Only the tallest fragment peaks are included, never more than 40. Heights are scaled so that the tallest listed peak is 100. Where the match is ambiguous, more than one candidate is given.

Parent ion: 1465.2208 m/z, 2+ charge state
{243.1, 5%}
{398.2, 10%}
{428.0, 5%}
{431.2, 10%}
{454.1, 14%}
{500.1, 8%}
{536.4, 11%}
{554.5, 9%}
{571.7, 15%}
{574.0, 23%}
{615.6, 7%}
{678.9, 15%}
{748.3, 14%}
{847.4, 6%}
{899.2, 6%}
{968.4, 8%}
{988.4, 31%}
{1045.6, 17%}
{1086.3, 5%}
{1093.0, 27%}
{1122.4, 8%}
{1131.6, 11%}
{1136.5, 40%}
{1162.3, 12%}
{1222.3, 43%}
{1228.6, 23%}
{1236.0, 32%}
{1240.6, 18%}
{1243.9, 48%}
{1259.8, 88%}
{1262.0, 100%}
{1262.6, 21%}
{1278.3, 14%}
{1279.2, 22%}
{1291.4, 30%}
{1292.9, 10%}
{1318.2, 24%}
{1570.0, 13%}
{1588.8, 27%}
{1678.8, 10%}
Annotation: no ion series assigned
Proposed peptide: none found
Neutral mass: 2928.427 Da

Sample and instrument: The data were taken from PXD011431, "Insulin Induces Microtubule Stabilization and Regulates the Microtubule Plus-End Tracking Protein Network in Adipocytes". Species in the dataset: Rattus norvegicus and Mus musculus. Low-resolution MS/MS; allow 0.5 m/z on fragment masses.